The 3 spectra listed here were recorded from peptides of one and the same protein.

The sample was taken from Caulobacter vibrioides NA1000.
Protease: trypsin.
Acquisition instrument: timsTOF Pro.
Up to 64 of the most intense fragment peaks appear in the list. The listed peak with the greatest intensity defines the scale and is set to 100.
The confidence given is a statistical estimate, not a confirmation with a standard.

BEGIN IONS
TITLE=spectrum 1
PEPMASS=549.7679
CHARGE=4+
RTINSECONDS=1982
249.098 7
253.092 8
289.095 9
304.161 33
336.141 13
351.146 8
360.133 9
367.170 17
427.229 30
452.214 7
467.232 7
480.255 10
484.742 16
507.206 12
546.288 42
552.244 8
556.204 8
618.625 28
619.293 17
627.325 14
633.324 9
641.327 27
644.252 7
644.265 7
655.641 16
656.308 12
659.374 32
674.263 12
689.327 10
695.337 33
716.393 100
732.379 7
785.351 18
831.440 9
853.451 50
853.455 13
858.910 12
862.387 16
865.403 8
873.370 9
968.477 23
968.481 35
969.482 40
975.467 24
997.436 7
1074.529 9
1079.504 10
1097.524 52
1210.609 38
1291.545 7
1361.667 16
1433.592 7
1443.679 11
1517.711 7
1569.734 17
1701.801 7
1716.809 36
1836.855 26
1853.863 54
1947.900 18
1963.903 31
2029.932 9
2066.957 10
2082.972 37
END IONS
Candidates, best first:
1. LTQHFC[+57.0215]QALEDHGLIEER, 99%
Peak annotations:
mz,ion
304.161,y2
546.288,y4
659.374,y5
716.393,y6
853.451,y7
427.229,y7 2+
968.481,y8
484.742,y8 2+
1097.524,y9
1210.609,y10
641.327,y11 2+
1569.734,y13
1716.809,y14
858.910,y14 2+
1853.863,y15
618.625,y15 3+
2082.972,y17
480.255,b4
627.325,b5
1079.504,y9-H2O
1836.855,y15-NH3
1963.903,y16-H2O
253.092,int DH
289.095,int C[+57.0215]Q
360.133,int C[+57.0215]QA
367.170,int TQH
507.206,int FC[+57.0215]QA
969.482,y8 M+1

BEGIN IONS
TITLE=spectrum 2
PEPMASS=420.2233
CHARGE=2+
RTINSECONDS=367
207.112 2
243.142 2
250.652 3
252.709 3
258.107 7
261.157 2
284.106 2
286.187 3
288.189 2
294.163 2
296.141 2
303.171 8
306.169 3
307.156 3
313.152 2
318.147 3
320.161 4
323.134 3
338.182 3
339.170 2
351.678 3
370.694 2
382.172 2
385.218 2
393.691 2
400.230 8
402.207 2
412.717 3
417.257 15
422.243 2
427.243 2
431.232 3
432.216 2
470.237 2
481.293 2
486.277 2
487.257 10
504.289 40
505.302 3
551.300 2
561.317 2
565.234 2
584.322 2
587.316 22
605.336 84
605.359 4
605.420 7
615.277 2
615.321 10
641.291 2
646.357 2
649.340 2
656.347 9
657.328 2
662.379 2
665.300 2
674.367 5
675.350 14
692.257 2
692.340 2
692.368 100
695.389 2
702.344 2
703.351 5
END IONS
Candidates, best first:
1. FSTSNKR, 99%
Peak annotations:
mz,ion
417.257,y3
504.289,y4
605.336,y5
303.171,y5 2+
692.368,y6
286.187,y2-NH3
400.230,y3-NH3
486.277,y4-H2O
294.163,y5-H2O 2+
318.147,b3-H2O
207.112,a2

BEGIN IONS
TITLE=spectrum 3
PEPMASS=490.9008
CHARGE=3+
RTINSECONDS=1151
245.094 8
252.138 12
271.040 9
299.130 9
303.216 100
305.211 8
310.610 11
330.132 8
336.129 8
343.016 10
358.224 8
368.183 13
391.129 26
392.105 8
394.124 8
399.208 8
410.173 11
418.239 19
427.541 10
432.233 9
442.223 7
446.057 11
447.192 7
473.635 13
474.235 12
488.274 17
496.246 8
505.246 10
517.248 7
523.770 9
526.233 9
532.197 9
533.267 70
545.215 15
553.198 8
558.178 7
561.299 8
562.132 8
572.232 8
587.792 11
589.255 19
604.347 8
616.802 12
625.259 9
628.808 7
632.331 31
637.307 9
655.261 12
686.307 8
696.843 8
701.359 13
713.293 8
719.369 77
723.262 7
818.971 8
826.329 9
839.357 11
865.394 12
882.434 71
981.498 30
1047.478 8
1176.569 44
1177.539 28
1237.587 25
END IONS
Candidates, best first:
1. VDQM[+15.9949]VYSVDDKR, 99%
Peak annotations:
mz,ion
303.216,y2
418.239,y3
533.267,y4
632.331,y5
719.369,y6
882.434,y7
981.498,y8
628.808,y10 2+
686.307,y11 2+
589.255,b5
839.357,b7
701.359,y6-H2O
865.394,y7-NH3
572.232,b5-NH3
330.132,int VDD
391.129,int DQM[+15.9949]
410.173,int M[+15.9949]VY

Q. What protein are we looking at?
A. Methionine--tRNA ligase (metG, B8H5U4).

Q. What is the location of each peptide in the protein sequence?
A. LTQHFCQALEDHGLIEER (103-120), VDQMVYSVDDKR (121-132), FSTSNKR (343-349).

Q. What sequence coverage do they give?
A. 7% (37 of 569 residues).